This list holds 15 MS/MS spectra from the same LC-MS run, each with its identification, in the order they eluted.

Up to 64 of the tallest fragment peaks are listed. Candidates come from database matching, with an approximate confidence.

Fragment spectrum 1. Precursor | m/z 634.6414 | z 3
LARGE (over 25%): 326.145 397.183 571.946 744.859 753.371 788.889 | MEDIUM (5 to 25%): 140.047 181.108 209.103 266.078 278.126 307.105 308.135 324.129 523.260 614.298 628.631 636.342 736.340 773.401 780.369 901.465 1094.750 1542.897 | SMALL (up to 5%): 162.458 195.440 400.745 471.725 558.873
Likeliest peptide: TSHAPQNHQQHLSFNR
P(correct): 0.90
Not ruled out: none
Mods: none
Calculated monoisotopic mass: 1900.9041 Da
Bonds covered: 8 of 15
Taxon: Nematostella vectensis
Order not shown by the fragments: T1-S2, P5-N7, H8-Q9, S13-R16
Fragment assignments: int(HA-CO) at 181.108 | int(HA) at 209.103 | b3-H2O at 308.135 | b3 at 326.145 | b4 at 397.183 | y4 at 523.260 | y14^3 at 571.946 | precursor-H2O^3 at 628.631 | y5 at 636.342 | b7 at 736.340 | y12-NH3^2 at 744.859 | y12^2 at 753.371 | y6 at 773.401 | y13-NH3^2 at 780.369 | y13^2 at 788.889 | y7 at 901.465

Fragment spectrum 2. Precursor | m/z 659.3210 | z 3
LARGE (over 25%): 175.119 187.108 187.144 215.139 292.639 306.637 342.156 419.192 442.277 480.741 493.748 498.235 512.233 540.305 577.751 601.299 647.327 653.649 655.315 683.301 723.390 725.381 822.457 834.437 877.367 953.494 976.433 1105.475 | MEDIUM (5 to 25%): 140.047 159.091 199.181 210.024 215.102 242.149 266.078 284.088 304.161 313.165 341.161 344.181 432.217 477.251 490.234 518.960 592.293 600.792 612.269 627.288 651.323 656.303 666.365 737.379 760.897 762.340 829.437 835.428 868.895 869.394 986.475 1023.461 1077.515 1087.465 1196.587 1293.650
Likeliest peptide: RC(cam)GTHAPGWMVGSHPGLR
P(correct): 0.99
Not ruled out: none
Mods: carbamidomethylation on C2
Calculated monoisotopic mass: 1974.9417 Da
Bonds covered: 10 of 17
Order not shown by the fragments: R1-H5, S13-H14, P15-L17
Fragment assignments: immonium W at 159.091 | y1 at 175.119 | b5^2 at 306.637 | int(PGW) at 341.161 | b6^2 at 342.156 | b8^2 at 419.192 | y4 at 442.277 | y9^2 at 477.251 | b9^2 at 512.233 | b10^2 at 577.751 | b5 at 612.269 | b11^2 at 627.288 | y12^2 at 647.327 | precursor-NH3^3 at 653.649 | y6 at 666.365 | b6 at 683.301 | y7 at 723.390 | b7-H2O at 762.340 | y8 at 822.457 | y9 at 953.494 | b9 at 1023.461 | y11 at 1196.587 | y12 at 1293.650
Looks chimeric with: TIEVDNTDAEGR, charge 2, m/z 660.31; its peaks: b2 at 215.139 | b3 at 344.181 | y4 at 432.217 | y8 at 877.367 | y9 at 976.433 | y10 at 1105.475

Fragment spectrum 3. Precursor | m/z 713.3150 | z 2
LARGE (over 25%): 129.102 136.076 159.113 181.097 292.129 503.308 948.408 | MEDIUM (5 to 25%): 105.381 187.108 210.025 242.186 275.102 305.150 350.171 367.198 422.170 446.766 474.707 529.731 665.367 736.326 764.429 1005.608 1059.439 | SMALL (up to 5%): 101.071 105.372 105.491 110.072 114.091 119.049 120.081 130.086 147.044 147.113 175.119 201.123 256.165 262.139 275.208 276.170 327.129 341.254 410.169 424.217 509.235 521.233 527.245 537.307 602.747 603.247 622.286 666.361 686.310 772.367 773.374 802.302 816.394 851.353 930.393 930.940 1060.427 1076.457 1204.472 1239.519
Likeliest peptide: SVYQPDNTVC(cam)DK
P(correct): 0.90
Not ruled out: none
Mods: carbamidomethylation on C10
Calculated monoisotopic mass: 1424.6242 Da
Bonds covered: 10 of 11
Taxon: Nematostella vectensis
Order not shown by the fragments: S1-V2
Fragment assignments: immonium Q at 101.071 | y1-H2O at 129.102 | y1-NH3 at 130.086 | immonium Y at 136.076 | y1 at 147.113 | a2 at 159.113 | b2 at 187.108 | int(TV) at 201.123 | y2 at 262.139 | int(YQ) at 292.129 | int(PDN) at 327.129 | b3 at 350.171 | y3 at 422.170 | y8^2 at 474.707 | y4 at 521.233 | int(PDNTV) at 527.245 | y9-H2O^2 at 529.731 | y5 at 622.286 | y6 at 736.326 | y7 at 851.353 | y8-H2O at 930.393 | y8 at 948.408 | y9-NH3 at 1059.439 | y9 at 1076.457 | y10 at 1239.519

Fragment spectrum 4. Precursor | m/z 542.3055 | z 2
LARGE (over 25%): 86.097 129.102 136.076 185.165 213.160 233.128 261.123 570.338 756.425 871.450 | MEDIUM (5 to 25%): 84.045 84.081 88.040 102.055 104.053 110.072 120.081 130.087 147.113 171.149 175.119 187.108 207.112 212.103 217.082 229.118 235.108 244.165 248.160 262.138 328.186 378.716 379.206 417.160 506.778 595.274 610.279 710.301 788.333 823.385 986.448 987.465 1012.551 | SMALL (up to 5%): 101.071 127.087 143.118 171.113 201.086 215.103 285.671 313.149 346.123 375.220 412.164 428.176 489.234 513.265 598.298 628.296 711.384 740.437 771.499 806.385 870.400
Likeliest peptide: VIDPNTSLPK
P(correct): 0.90
Not ruled out: none
Mods: none
Calculated monoisotopic mass: 1082.5972 Da
Bonds covered: 4 of 9
Taxon: Nematostella vectensis
Order not shown by the fragments: V1-I2, P4-L8
Fragment assignments: immonium K-NH3 at 84.081 | immonium L/I at 86.097 | immonium D at 88.040 | y1-H2O at 129.102 | y1-NH3 at 130.087 | y1 at 147.113 | a2 at 185.165 | b2 at 213.160 | y2 at 244.165 | int(PNT) at 313.149 | b3 at 328.186 | y7^2 at 378.716 | int(DPNT) at 428.176 | int(PNTSL) at 513.265 | y7 at 756.425 | y8 at 871.450

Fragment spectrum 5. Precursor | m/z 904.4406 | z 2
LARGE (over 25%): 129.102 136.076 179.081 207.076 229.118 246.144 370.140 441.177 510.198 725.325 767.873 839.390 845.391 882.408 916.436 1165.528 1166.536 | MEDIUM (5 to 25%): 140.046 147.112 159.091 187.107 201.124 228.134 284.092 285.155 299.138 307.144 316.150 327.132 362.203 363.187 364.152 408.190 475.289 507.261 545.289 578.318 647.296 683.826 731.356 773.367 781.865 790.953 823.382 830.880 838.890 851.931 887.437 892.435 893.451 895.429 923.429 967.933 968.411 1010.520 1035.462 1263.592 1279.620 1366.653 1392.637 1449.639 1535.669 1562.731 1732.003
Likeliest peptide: KQSKEEDAPSYEGINI
P(correct): 0.90
Not ruled out: none
Mods: none
Calculated monoisotopic mass: 1806.8636 Da
Bonds covered: 7 of 15
Taxon: Nematostella vectensis
Order not shown by the fragments: K1-D7, P9-Y11
Fragment assignments: immonium Y at 136.076 | y2-H2O at 228.134 | y2-NH3 at 229.118 | y2 at 246.144 | int(GIN) at 285.155 | y5 at 545.289 | b13^2 at 725.325 | b14-NH3^2 at 773.367 | b14^2 at 781.865 | b15^2 at 838.890 | b7 at 845.391 | y8 at 892.435 | precursor-H2O^2 at 895.429 | b8 at 916.436 | b11 at 1263.592 | b12 at 1392.637 | b13 at 1449.639 | b14 at 1562.731

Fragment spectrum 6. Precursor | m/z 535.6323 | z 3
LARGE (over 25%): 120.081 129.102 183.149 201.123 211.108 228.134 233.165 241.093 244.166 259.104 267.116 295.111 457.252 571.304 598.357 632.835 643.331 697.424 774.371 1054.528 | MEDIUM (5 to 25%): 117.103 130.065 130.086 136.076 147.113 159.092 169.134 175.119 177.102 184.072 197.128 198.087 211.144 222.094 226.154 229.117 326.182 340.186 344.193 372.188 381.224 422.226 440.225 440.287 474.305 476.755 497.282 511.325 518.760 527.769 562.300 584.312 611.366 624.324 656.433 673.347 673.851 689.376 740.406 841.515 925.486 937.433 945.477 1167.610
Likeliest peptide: VQIPIENAEHSLVR
P(correct): 0.99
Not ruled out: none
Mods: none
Calculated monoisotopic mass: 1603.8682 Da
Bonds covered: 9 of 13
Taxon: Nematostella vectensis
Order not shown by the fragments: V1-Q2, N7-A8, S11-V13
Fragment assignments: y1 at 175.119 | b2-NH3 at 211.108 | b2 at 228.134 | int(PIE) at 340.186 | y11^3 at 422.226 | y4 at 474.305 | y9-H2O^2 at 518.760 | y9^2 at 527.769 | y10^2 at 584.312 | y5 at 611.366 | y11-NH3^2 at 624.324 | y11^2 at 632.835 | y12^2 at 689.376 | y6 at 740.406 | y8 at 925.486 | y9 at 1054.528 | y10 at 1167.610

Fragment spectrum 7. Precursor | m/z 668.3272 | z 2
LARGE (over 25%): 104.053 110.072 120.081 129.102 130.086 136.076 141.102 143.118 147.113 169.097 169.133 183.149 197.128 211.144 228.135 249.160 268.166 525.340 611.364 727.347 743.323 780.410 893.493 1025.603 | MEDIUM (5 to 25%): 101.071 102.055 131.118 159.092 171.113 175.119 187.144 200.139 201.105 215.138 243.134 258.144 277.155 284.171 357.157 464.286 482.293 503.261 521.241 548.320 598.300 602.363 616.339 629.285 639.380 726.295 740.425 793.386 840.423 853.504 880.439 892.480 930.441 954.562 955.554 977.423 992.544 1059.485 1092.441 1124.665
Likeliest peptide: YLEHWLSMEK
P(correct): 0.90
Not ruled out: none
Mods: none
Calculated monoisotopic mass: 1334.6329 Da
Bonds covered: 4 of 9
Taxon: Nematostella vectensis
Order not shown by the fragments: Y1-L2, W5-E9
Fragment assignments: immonium E at 102.055 | immonium M at 104.053 | immonium H at 110.072 | y1-H2O at 129.102 | y1-NH3 at 130.086 | immonium Y at 136.076 | y1 at 147.113 | immonium W at 159.092 | a2 at 249.160 | y2-H2O at 258.144 | b2 at 277.155 | y8-H2O^2 at 521.241 | y6 at 793.386 | y7 at 930.441 | y8 at 1059.485
Looks chimeric with: APMQGIELADSFNC(cam)NAHK, charge 3, m/z 668.31; its peaks: b2 at 169.097 | y2 at 284.171 | b6 at 598.300 | y6 at 743.323 | b8 at 840.423 | y8 at 977.423 | y9 at 1092.441

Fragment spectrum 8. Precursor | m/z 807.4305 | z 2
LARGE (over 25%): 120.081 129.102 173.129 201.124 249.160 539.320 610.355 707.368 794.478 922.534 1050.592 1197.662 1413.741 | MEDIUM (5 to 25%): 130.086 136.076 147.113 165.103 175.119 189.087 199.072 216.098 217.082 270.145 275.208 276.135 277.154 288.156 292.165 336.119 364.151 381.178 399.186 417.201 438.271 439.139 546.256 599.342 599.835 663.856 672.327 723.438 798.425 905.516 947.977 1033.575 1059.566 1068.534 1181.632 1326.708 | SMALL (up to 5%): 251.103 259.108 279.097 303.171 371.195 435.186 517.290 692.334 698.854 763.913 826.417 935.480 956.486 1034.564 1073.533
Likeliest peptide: SLSEFQQALATYKK
P(correct): 0.99
Not ruled out: none
Mods: none
Calculated monoisotopic mass: 1612.8461 Da
Bonds covered: 13 of 13
Taxon: Nematostella vectensis
Order not shown by the fragments: none
Fragment assignments: immonium F at 120.081 | y1-H2O at 129.102 | y1-NH3 at 130.086 | immonium Y at 136.076 | y1 at 147.113 | a2 at 173.129 | int(SE-CO) at 189.087 | int(SE-H2O) at 199.072 | b2 at 201.124 | int(SE) at 217.082 | b3-H2O at 270.145 | y2 at 275.208 | int(FQ) at 276.135 | b3 at 288.156 | int(YK) at 292.165 | int(SEF) at 364.151 | b4-H2O at 399.186 | b4 at 417.201 | y3 at 438.271 | y9-NH3^2 at 517.290 | y4 at 539.320 | b5-H2O at 546.256 | y10^2 at 599.342 | y5 at 610.355 | y11^2 at 663.856 | y12-NH3^2 at 698.854 | y12^2 at 707.368 | y6 at 723.438 | y13^2 at 763.913 | y7 at 794.478 | precursor-H2O^2 at 798.425 | y8-NH3 at 905.516 | y8 at 922.534 | y9-NH3 at 1033.575 | y9 at 1050.592 | y10 at 1197.662 | y11 at 1326.708 | y12 at 1413.741

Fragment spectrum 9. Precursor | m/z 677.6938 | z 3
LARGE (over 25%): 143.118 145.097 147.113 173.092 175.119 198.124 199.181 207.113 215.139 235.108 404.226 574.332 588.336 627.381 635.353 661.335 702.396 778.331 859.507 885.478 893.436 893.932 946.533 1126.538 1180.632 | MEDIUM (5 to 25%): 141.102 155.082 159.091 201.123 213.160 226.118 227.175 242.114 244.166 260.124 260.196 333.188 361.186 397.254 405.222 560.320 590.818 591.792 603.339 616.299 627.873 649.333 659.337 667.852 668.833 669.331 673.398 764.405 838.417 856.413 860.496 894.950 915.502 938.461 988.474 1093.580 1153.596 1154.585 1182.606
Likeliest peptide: VRDEYDPIKDLVPVSSAK
P(correct): 0.90
Not ruled out: none
Mods: none
Calculated monoisotopic mass: 2030.0684 Da
Bonds covered: 6 of 17
Taxon: Nematostella vectensis
Order not shown by the fragments: V1-D6, P7-I8, L11-V12, P13-A17
Fragment assignments: y1 at 147.113 | y2-NH3 at 201.123 | b4-NH3^2 at 242.114 | y6 at 588.336 | b10^2 at 616.299 | y12^2 at 627.381 | b6 at 778.331 | y9 at 915.502 | b8 at 988.474

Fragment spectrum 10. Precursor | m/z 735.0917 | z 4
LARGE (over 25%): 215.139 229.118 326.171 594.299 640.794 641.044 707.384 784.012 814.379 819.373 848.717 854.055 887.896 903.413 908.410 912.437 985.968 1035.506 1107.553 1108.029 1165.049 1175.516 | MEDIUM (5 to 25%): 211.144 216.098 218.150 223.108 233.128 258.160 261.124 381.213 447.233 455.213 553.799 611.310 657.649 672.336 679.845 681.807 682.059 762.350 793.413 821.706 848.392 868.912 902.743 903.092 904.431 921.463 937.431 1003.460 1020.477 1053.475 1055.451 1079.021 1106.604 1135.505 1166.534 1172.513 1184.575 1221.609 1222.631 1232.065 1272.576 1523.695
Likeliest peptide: TIYPIDETMVHNGPPHDSNFGYAYAK
P(correct): 0.99
Not ruled out: none
Mods: none
Calculated monoisotopic mass: 2936.3439 Da
Bonds covered: 15 of 25
Taxon: Nematostella vectensis
Order not shown by the fragments: T1-I2, D6-E7, T8-M9, G13-P15, S18-F20, G21-A23, A25-K26
Fragment assignments: b2 at 215.139 | y2 at 218.150 | int(PID) at 326.171 | y3 at 381.213 | int(PIDE) at 455.213 | y23^4 at 640.794 | y23^4+i at 641.044 | y6 at 672.336 | y14^2 at 762.350 | y21^3 at 784.012 | y15^2 at 819.373 | y22^3 at 821.706 | y23^3 at 854.055 | y16^2 at 887.896 | y24^3 at 908.410 | y17^2 at 937.431 | y9-NH3 at 1003.460 | y9 at 1020.477 | y19^2 at 1053.475 | y10 at 1135.505 | y21^2 at 1175.516 | y22^2 at 1232.065 | y11 at 1272.576 | y14 at 1523.695

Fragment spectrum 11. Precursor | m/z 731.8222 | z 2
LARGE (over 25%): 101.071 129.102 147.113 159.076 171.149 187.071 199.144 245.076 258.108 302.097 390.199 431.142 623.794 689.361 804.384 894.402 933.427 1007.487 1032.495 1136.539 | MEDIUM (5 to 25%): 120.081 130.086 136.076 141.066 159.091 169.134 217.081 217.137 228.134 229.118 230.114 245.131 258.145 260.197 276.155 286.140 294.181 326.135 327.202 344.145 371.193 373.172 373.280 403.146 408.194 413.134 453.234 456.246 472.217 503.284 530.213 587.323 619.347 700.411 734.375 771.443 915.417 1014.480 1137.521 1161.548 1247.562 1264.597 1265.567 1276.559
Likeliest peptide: ADDEDPEKSSGNAK
P(correct): 0.90
Not ruled out: none
Mods: none
Calculated monoisotopic mass: 1461.6219 Da
Bonds covered: 4 of 13
Taxon: Nematostella vectensis
Order not shown by the fragments: A1-D2, D5-A13
Fragment assignments: y1-H2O at 129.102 | y1-NH3 at 130.086 | y1 at 147.113 | a2 at 159.076 | b2 at 187.071 | b3 at 302.097 | a4 at 403.146 | b4-H2O at 413.134 | b4 at 431.142 | y10-H2O at 1014.480 | y10 at 1032.495 | y11 at 1161.548 | y12 at 1276.559

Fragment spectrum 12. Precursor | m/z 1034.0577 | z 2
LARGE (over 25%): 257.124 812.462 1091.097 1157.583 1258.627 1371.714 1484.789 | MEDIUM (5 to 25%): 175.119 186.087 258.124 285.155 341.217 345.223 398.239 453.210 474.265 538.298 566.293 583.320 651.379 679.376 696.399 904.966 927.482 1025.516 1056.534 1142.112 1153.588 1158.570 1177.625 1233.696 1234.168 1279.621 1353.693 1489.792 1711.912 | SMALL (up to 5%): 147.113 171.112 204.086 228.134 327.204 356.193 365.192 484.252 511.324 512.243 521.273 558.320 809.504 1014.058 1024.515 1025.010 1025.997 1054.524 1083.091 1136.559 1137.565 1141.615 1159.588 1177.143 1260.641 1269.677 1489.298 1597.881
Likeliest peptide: GQAVNLILTTEDPAAVEAVR
P(correct): 0.99
Not ruled out: none
Mods: none
Calculated monoisotopic mass: 2066.1008 Da
Bonds covered: 14 of 19
Taxon: Nematostella vectensis
Order not shown by the fragments: G1-Q2, P13-V16, A18-V19
Fragment assignments: int(AV) at 171.112 | y1 at 175.119 | b2 at 186.087 | int(NL) at 228.134 | b3 at 257.124 | int(AVN) at 285.155 | int(VNL) at 327.204 | int(NLI) at 341.217 | y3 at 345.223 | b4 at 356.193 | int(AVNL) at 398.239 | b5-NH3 at 453.210 | y4 at 474.265 | b6-NH3 at 566.293 | b6 at 583.320 | b7-NH3 at 679.376 | b7 at 696.399 | y8 at 812.462 | y9 at 927.482 | y10 at 1056.534 | y11 at 1157.583 | y12 at 1258.627 | y13-H2O at 1353.693 | y13 at 1371.714 | y14 at 1484.789 | y15 at 1597.881 | y16 at 1711.912

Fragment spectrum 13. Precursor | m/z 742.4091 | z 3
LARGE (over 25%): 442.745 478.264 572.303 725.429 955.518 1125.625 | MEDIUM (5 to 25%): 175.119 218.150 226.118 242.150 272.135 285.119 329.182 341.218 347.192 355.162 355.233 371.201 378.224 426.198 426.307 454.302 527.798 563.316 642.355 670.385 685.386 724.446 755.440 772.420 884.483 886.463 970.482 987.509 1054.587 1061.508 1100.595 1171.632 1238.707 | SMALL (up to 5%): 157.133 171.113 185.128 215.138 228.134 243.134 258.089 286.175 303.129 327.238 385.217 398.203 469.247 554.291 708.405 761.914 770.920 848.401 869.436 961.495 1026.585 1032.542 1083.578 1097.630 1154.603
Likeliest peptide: RLDGSIIEAVAITNSIPQEAK
P(correct): 0.99
Not ruled out: none
Mods: none
Calculated monoisotopic mass: 2224.2063 Da
Bonds covered: 14 of 20
Taxon: Nematostella vectensis
Order not shown by the fragments: R1-D3, G4-I6, P17-Q18, A20-K21
Fragment assignments: int(AI-CO) at 157.133 | int(AV) at 171.113 | int(AI) at 185.128 | int(IT) at 215.138 | y2 at 218.150 | int(PQ) at 226.118 | int(AVA) at 242.150 | int(IE) at 243.134 | int(TNS-H2O) at 285.119 | int(AIT) at 286.175 | int(TNS) at 303.129 | y3-H2O at 329.182 | y3 at 347.192 | int(PQE) at 355.162 | int(AVAI) at 355.233 | b7^2 at 378.224 | b3 at 385.217 | int(PQEA) at 426.198 | b8^2 at 442.745 | b9^2 at 478.264 | b10^2 at 527.798 | y5-H2O at 554.291 | b11^2 at 563.316 | y5 at 572.303 | b6 at 642.355 | b13^2 at 670.385 | y6 at 685.386 | b7 at 755.440 | b15-H2O^2 at 761.914 | b15^2 at 770.920 | y7 at 772.420 | y8-NH3 at 869.436 | b8 at 884.483 | y8 at 886.463 | b9 at 955.518 | y9-NH3 at 970.482 | y9 at 987.509 | b10 at 1054.587 | a11 at 1097.630 | y10 at 1100.595 | b11 at 1125.625 | y11-NH3 at 1154.603 | y11 at 1171.632 | b12 at 1238.707

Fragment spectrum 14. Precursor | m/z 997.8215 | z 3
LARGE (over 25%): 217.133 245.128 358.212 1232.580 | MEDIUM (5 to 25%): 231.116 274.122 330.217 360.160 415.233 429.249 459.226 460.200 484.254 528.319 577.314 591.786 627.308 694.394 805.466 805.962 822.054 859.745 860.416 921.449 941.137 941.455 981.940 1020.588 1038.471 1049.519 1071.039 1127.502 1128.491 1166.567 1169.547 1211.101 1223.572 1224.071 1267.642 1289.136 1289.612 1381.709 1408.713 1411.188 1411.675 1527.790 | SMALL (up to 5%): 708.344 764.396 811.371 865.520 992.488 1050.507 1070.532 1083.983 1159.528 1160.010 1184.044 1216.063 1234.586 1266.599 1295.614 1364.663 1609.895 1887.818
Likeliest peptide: AVPFIPISGFHGDNMLEKSENMPWFK
P(correct): 0.99
Not ruled out: none
Mods: none
Calculated monoisotopic mass: 2990.4459 Da
Bonds covered: 13 of 25
Order not shown by the fragments: A1-V2, P3-F4, G9-F10, H11-M15, S19-N21, P23-K26
Fragment assignments: int(PFI) at 358.212 | b4 at 415.233 | b5 at 528.319 | y4 at 577.314 | y5 at 708.344 | y16^2 at 981.940 | y8 at 1038.471 | y18^2 at 1083.983 | y19^2 at 1127.502 | y9 at 1166.567 | y20^2 at 1184.044 | y21-H2O^2 at 1223.572 | y21-NH3^2 at 1224.071 | y21^2 at 1232.580 | y22^2 at 1289.136 | y10 at 1295.614 | y11 at 1408.713 | y24^2 at 1411.188

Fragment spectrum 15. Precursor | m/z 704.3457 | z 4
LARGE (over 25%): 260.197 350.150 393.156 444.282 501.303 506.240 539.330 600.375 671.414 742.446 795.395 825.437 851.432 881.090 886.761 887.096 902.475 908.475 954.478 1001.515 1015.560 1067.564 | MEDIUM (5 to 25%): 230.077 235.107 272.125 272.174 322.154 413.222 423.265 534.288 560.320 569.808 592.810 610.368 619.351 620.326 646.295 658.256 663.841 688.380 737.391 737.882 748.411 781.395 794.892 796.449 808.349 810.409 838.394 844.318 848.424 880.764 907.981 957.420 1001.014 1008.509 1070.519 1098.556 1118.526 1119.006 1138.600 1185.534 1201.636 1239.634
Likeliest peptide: GVDNSFGHWLLDFSTAIEHQHYIK
P(correct): 0.99
Not ruled out: none
Mods: none
Calculated monoisotopic mass: 2813.3562 Da
Bonds covered: 18 of 23
Taxon: Nematostella vectensis
Order not shown by the fragments: G1-V2, F6-H8, D12-F13, I23-K24
Fragment assignments: y2 at 260.197 | b3 at 272.125 | y6^2 at 413.222 | y3 at 423.265 | y8^2 at 534.288 | y4 at 560.320 | y9^2 at 569.808 | y10^2 at 620.326 | y11^2 at 663.841 | y5 at 688.380 | y19^3 at 781.395 | y13^2 at 794.892 | y13^2+i at 795.395 | y20^3 at 810.409 | y6 at 825.437 | y21^3 at 848.424 | y14^2 at 851.432 | y22^3 at 886.761 | y22^3+i at 887.096 | y15^2 at 907.981 | y15^2+i at 908.475 | y7 at 954.478 | y16^2 at 1001.014 | y16^2+i at 1001.515 | y8 at 1067.564 | y9 at 1138.600 | y10 at 1239.634

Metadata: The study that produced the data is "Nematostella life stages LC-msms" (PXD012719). Biological source: Nematostella vectensis. Enzymatic digestion was performed using trypsin. How were the spectra acquired? On Q Exactive, using HCD.